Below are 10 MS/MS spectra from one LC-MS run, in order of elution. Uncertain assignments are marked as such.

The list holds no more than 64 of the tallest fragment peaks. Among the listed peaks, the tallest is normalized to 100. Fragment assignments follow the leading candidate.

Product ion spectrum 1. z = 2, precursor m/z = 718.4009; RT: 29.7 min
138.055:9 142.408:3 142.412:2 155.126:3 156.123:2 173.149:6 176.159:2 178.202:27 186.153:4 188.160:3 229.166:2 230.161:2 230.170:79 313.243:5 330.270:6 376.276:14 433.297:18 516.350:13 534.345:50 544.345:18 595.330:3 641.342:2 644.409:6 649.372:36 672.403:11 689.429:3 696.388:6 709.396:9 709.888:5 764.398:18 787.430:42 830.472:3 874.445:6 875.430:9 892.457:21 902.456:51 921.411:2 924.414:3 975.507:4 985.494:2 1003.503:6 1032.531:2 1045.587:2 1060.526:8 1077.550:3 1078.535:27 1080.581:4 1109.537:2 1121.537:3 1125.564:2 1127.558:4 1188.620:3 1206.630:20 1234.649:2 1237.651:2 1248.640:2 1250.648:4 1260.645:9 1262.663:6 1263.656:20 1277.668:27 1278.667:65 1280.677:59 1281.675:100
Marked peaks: 376.28 is y1 +K[TMT6plex], 433.30 is y2 +G, 534.35 is y3 +T, 649.37 is y4 +D, 764.40 is y5 +D, 892.46 is y6 +Q, 1078.54 is y7 +W, 544.35 is b2 +K[TMT6plex]W, 672.40 is b3 +Q, 787.43 is b4 +D, 902.46 is b5 +D, 1003.50 is b6 +T, 1060.53 is b7 +G, 874.45 is y6-H2O, 875.43 is y6-NH3, 985.49 is b6-H2O, 330.27 is a1, 516.35 is a2, 644.41 is a3, 975.51 is a6, 1032.53 is a7, 709.40 is prec-H2O 2+, 709.89 is prec-NH3 2+, 230.17 is intact tag
Assignment: K[TMT6plex]WQDDTGK[TMT6plex]
Match confidence: 95%
Formula: C58[13C]8H104N14[15N]2O19 | Calculated monoisotopic mass: 1434.7873 Da | Cleavages seen: 7 of 7 | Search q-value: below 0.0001 | Residues whose order the peaks leave open: none

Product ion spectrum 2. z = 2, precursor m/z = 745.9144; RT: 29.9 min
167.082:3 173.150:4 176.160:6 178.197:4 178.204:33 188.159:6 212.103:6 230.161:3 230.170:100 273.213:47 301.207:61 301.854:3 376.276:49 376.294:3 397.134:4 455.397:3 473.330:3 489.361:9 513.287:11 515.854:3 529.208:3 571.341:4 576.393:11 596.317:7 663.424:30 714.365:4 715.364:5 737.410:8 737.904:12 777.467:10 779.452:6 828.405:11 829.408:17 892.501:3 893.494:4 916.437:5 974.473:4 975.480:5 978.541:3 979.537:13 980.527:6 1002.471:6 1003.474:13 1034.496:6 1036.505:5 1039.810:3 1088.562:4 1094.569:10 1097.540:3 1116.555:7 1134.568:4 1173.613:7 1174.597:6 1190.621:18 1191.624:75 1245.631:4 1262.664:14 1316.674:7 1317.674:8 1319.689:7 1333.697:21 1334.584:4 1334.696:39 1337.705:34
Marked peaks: 376.28 is y1 +K[TMT6plex], 489.36 is y2 +I, 576.39 is y3 +S, 663.42 is y4 +S, 777.47 is y5 +N, 978.54 is y7 +SN, 1190.62 is y9 +PN[Deamidated], 301.21 is b1 +[TMT6plex]-A, 513.29 is b3 +PN[Deamidated], 714.37 is b5 +SN, 828.41 is b6 +N, 1002.47 is b8 +SS, 1097.54 is b9-H2O, 273.21 is a1, 974.47 is a8, 230.17 is intact tag
Assignment: [TMT6plex]-APN[Deamidated]SNNSSIK[TMT6plex]
Match confidence: 75%
Other candidates: [TMT6plex]-APNSN[Deamidated]NSSIK[TMT6plex] (15%)

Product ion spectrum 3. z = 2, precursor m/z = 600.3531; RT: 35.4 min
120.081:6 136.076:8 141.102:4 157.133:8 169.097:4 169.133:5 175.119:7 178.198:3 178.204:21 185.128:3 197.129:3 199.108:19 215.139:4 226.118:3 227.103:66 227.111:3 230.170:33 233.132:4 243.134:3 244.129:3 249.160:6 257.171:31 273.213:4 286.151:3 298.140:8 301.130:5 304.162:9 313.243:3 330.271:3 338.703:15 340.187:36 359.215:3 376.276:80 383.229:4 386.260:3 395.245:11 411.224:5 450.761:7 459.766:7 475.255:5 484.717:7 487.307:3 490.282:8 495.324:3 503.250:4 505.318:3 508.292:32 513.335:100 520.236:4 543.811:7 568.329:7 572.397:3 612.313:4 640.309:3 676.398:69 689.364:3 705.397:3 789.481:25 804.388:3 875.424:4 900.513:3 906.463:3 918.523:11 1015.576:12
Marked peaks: 376.28 is y1 +K[TMT6plex], 513.34 is y2 +H, 676.40 is y3 +Y, 789.48 is y4 +L, 395.25 is y4 2+, 918.52 is y5 +E, 459.77 is y5 2+, 1015.58 is y6 +P, 508.29 is y6 2+, 543.81 is y7 2+ +A, 185.13 is b2 +IA, 411.22 is b4 +PE, 495.32 is y2-H2O, 900.51 is y5-H2O, 450.76 is y5-H2O 2+, 157.13 is a2, 383.23 is a4, 141.10 is int. AP-CO, 169.10 is int. AP, 199.11 is int. PE-CO, 215.14 is int. EL-CO, 227.10 is int. PE, 243.13 is int. EL, 298.14 is int. APE, 301.13 is int. YH, 340.19 is int. PEL, 503.25 is int. PELY, 640.31 is int. PELYH, 136.08 is immonium Y, 230.17 is intact tag
Assignment: IAPELYHK[TMT6plex]
Match confidence: 99%
Formula: C54[13C]4H91N12[15N]O14 | Calculated monoisotopic mass: 1198.6913 Da | Cleavages seen: 7 of 7 | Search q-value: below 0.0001 | Residues whose order the peaks leave open: none

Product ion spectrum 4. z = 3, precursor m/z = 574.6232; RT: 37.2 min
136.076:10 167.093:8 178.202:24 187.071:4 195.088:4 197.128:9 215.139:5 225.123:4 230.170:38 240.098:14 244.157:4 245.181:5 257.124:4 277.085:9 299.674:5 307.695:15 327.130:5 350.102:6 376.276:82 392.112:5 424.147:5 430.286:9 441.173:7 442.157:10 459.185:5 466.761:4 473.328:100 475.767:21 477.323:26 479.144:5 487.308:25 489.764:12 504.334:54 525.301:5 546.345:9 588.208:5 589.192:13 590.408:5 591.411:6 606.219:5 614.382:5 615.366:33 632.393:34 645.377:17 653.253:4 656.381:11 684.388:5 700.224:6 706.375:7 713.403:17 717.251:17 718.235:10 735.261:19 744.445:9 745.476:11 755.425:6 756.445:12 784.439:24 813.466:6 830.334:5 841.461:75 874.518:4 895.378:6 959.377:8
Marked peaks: 376.28 is y1 +K[TMT6plex], 504.33 is y2 +Q, 632.39 is y3 +Q, 745.48 is y4 +I, 874.52 is y5 +E, 257.12 is b2 +QQ, 459.19 is b4 +SD, 606.22 is b5 +M[Oxidation], 735.26 is b6 +E, 487.31 is y2-NH3, 244.16 is y2-NH3 2+, 614.38 is y3-H2O, 615.37 is y3-NH3, 240.10 is b2-NH3, 327.13 is b3-NH3, 441.17 is b4-H2O, 442.16 is b4-NH3, 588.21 is b5-H2O, 589.19 is b5-NH3, 717.25 is b6-H2O, 718.24 is b6-NH3, 830.33 is b7-H2O, 959.38 is b8-H2O, 350.10 is int. SDM[Oxidation], 392.11 is int. DM[Oxidation]E, 479.14 is int. SDM[Oxidation]E, 230.17 is intact tag
Assignment: QQSDM[Oxidation]ELEIQQK[TMT6plex]
Match confidence: 99%
Formula: C68[13C]4H121N18[15N]O27S | Calculated monoisotopic mass: 1720.8505 Da | Cleavages seen: 9 of 11 | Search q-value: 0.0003 | Residues whose order the peaks leave open: S3-D4

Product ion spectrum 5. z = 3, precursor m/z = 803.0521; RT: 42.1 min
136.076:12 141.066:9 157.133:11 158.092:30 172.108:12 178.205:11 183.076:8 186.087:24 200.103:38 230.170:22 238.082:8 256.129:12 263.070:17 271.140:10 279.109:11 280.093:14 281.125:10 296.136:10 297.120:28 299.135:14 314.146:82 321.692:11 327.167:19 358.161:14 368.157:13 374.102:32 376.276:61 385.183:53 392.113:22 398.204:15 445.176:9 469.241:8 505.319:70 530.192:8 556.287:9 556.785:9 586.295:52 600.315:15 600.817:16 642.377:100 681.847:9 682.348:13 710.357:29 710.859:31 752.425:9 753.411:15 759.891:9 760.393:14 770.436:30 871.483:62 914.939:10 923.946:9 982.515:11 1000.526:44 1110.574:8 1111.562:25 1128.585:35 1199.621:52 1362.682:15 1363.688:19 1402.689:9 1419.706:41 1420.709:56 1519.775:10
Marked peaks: 376.28 is y1 +K[TMT6plex], 505.32 is y2 +E, 642.38 is y3 +H, 321.69 is y3 2+, 770.44 is y4 +Q, 871.48 is y5 +T, 1000.53 is y6 +E, 1128.59 is y7 +Q, 1199.62 is y8 +A, 600.32 is y8 2+, 1362.68 is y9 +Y, 681.85 is y9 2+, 1419.71 is y10 +G, 710.36 is y10 2+, 759.89 is y11 2+ +V, 186.09 is b2 +NA, 314.15 is b3 +Q, 385.18 is b4 +A, 752.43 is y4-H2O, 753.41 is y4-NH3, 982.52 is y6-H2O, 1110.57 is y7-H2O, 1111.56 is y7-NH3, 556.29 is y7-NH3 2+, 1402.69 is y10-NH3, 296.14 is b3-H2O, 297.12 is b3-NH3, 368.16 is b4-NH3, 158.09 is a2, 172.11 is int. AQ-CO, 200.10 is int. AQ, 263.07 is int. DM[Oxidation], 271.14 is int. AQA, 358.16 is int. IED, 374.10 is int. EDM[Oxidation]-H2O, 392.11 is int. EDM[Oxidation], 136.08 is immonium Y, 230.17 is intact tag, 556.79 is y7-NH3 2+ 13C, 600.82 is y8 2+ 13C, 682.35 is y9 2+ 13C, 710.86 is y10 2+ 13C, 760.39 is y11 2+ 13C, 1363.69 is y9 13C, 1420.71 is y10 13C
Assignment: NAQAIEDM[Oxidation]VGYAQETQHEK[TMT6plex]
Match confidence: 99%
Formula: C98[13C]4H160N27[15N]O37S | Calculated monoisotopic mass: 2406.1324 Da | Cleavages seen: 14 of 18 | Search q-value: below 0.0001 | Residues whose order the peaks leave open: N1-A2, I5-M8

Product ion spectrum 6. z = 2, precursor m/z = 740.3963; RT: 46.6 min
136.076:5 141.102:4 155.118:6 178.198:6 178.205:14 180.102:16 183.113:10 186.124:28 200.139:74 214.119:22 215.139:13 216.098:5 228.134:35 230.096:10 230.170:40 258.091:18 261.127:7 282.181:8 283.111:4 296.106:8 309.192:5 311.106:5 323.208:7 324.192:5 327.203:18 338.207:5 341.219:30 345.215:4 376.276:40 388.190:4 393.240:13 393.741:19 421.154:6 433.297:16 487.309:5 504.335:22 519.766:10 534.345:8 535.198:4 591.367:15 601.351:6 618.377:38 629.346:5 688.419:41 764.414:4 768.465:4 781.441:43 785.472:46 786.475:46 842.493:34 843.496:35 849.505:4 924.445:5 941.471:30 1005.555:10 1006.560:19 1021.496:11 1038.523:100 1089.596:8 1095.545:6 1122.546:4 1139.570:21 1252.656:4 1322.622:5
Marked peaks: 376.28 is y1 +K[TMT6plex], 504.34 is y2 +Q, 618.38 is y3 +N, 781.44 is y4 +Y, 941.47 is y5 +C[Carbamidomethyl], 1038.52 is y6 +P, 519.77 is y6 2+, 1139.57 is y7 +T, 1252.66 is y8 +L, 228.13 is b2 +NL, 341.22 is b3 +L, 487.31 is y2-NH3, 601.35 is y3-NH3, 764.41 is y4-NH3, 924.45 is y5-NH3, 1021.50 is y6-NH3, 1122.55 is y7-NH3, 323.21 is b3-H2O, 324.19 is b3-NH3, 200.14 is a2, 215.14 is int. LT, 230.10 is int. PC[Carbamidomethyl]-CO, 258.09 is int. PC[Carbamidomethyl], 421.15 is int. PC[Carbamidomethyl]Y, 535.20 is int. PC[Carbamidomethyl]YN, 136.08 is immonium Y, 230.17 is intact tag
Assignment: NLLTPC[Carbamidomethyl]YNQK[TMT6plex]
Match confidence: 99%
Formula: C62[13C]4H107N16[15N]O19S | Calculated monoisotopic mass: 1478.7754 Da | Cleavages seen: 8 of 9 | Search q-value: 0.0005 | Residues whose order the peaks leave open: N1-L2

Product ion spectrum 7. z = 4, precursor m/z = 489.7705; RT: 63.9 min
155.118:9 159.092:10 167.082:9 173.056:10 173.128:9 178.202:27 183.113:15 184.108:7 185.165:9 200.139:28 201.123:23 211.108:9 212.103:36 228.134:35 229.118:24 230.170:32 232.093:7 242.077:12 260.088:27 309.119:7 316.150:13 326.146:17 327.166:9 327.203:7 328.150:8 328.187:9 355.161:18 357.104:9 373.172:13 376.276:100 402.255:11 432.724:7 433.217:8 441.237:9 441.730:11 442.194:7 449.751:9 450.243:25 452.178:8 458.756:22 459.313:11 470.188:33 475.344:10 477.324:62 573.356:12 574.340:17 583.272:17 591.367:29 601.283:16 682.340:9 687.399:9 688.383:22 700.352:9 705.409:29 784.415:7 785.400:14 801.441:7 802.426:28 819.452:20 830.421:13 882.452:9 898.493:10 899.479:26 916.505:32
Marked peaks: 376.28 is y1 +K[TMT6plex], 477.32 is y2 +T, 591.37 is y3 +N, 705.41 is y4 +N, 819.45 is y5 +N, 916.51 is y6 +P, 458.76 is y6 2+, 173.06 is b2 +DG, 260.09 is b3 +S, 373.17 is b4 +I, 601.28 is b6 +DL, 700.35 is b7 +V, 459.31 is y2-H2O, 573.36 is y3-H2O, 574.34 is y3-NH3, 687.40 is y4-H2O, 688.38 is y4-NH3, 801.44 is y5-H2O, 802.43 is y5-NH3, 898.49 is y6-H2O, 899.48 is y6-NH3, 449.75 is y6-H2O 2+, 450.24 is y6-NH3 2+, 242.08 is b3-H2O, 355.16 is b4-H2O, 470.19 is b5-H2O, 583.27 is b6-H2O, 682.34 is b7-H2O, 232.09 is a3, 173.13 is int. SI-CO, 183.11 is int. SI-H2O, 184.11 is int. PN-CO, 200.14 is int. IN-CO, 201.12 is int. SI, 212.10 is int. PN, 228.13 is int. IN, 229.12 is int. ID, 316.15 is int. SID, 326.15 is int. PNN, 327.20 is int. VIN, 328.19 is int. DLV, 230.17 is intact tag
Assignment: DGSIDLVINLPNNNTK[TMT6plex]
Match confidence: 99%
Formula: C81[13C]4H143N22[15N]O29 | Calculated monoisotopic mass: 1955.0527 Da | Cleavages seen: 11 of 15 | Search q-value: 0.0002 | Residues whose order the peaks leave open: D1-G2, D5-L6, I8-L10

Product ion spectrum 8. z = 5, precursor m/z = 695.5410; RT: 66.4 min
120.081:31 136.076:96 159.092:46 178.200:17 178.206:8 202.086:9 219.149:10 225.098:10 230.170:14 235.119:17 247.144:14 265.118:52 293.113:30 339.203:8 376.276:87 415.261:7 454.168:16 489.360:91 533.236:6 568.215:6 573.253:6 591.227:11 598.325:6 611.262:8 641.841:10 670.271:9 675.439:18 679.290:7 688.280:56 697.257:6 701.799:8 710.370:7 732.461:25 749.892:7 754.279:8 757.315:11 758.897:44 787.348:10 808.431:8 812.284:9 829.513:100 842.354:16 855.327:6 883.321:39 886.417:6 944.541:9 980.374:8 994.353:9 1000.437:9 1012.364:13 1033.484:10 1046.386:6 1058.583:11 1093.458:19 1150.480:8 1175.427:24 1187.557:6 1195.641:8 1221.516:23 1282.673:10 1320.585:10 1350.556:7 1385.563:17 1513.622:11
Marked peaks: 376.28 is y1 +K[TMT6plex], 489.36 is y2 +L, 675.44 is y3 +W, 732.46 is y4 +G, 829.51 is y5 +P, 415.26 is y5 2+, 944.54 is y6 +D, 1058.58 is y7 +N, 1195.64 is y8 +H, 598.33 is y8 2+, 1282.67 is y9 +S, 641.84 is y9 2+, 710.37 is y10 2+ +H, 758.90 is y11 2+ +P, 808.43 is y12 2+ +V, 293.11 is b2 +YE, 1046.39 is b8, 1175.43 is b9 +E, 1385.56 is b11 +PL, 1513.62 is b12 +Q, 757.32 is b12 2+, 749.89 is y11-H2O 2+, 265.12 is a2, 219.15 is int. VF-CO, 225.10 is int. HS, 235.12 is int. PH, 247.14 is int. VF, 339.20 is int. PLQ, 454.17 is int. SHND, 568.22 is int. EWDH, 573.25 is int. PHSHN, 688.28 is int. PHSHND, 120.08 is immonium F, 136.08 is immonium Y, 159.09 is immonium W, 230.17 is intact tag
Assignment: YEADEWDHEPLQVFVVPHSHNDPGWLK[TMT6plex]
Match confidence: 99%
Formula: C158[13C]4H226N39[15N]O46 | Calculated monoisotopic mass: 3472.6679 Da | Cleavages seen: 17 of 26 | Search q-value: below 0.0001 | Residues whose order the peaks leave open: Y1-E2, A3-H8, P10-L11, V13-V15

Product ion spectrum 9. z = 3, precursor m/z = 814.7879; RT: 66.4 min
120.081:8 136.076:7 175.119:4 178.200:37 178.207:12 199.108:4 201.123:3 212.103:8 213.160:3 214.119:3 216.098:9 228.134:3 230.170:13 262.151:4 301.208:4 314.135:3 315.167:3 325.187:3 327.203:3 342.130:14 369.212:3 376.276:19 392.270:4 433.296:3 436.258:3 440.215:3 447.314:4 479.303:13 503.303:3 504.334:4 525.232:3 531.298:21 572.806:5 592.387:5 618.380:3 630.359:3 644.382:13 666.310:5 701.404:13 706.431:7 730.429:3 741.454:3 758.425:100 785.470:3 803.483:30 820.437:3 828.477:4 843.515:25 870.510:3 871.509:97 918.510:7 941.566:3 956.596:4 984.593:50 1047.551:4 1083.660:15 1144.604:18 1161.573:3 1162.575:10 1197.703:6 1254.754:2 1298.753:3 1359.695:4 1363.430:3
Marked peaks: -
Assignment: no reliable match

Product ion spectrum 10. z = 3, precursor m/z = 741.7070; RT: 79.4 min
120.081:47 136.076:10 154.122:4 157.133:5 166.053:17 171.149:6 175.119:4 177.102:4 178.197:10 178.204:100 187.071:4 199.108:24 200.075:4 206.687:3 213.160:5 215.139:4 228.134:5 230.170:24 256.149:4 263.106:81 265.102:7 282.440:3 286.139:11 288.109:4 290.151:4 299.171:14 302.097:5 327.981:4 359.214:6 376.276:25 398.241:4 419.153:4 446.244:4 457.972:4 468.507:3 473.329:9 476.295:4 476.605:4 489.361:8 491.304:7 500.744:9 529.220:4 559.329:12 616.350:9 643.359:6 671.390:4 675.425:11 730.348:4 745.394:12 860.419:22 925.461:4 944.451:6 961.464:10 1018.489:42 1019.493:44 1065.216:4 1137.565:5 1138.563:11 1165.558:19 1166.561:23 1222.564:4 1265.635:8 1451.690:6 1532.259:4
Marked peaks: 166.05 is y1 +M[Oxidation], 263.11 is y2 +P, 359.21 is b1 +[TMT6plex]-E, 446.24 is b2 +S, 559.33 is b3 +L, 616.35 is b4 +G, 745.39 is b5 +E, 860.42 is b6 +D, 961.46 is b7 +T, 1018.49 is b8 +G, 1165.56 is b9 +F, 199.11 is y2-CH4SO, 1137.57 is a9, 286.14 is int. VGE, 299.17 is int. LNA, 302.10 is int. GED, 398.24 is int. VLNA, 120.08 is immonium F, 230.17 is intact tag, 1019.49 is b8 13C, 1166.56 is b9 13C
Assignment: [TMT6plex]-ESLGEDTGFVGEVLNAIPM[Oxidation]
Match confidence: 98%
Formula: C94[13C]4H156N21[15N]O34S | Calculated monoisotopic mass: 2222.0980 Da | Cleavages seen: 11 of 18 | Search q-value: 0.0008 | Termini: one end was not made by the enzyme | Residues whose order the peaks leave open: V10-I17

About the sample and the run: Sampled organism(s): Mus musculus. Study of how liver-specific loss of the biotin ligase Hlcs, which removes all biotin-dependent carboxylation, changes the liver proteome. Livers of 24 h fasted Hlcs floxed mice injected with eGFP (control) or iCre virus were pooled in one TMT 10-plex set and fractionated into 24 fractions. The proteins were cleaved with trypsin. Measured on Orbitrap Fusion Lumos (HCD).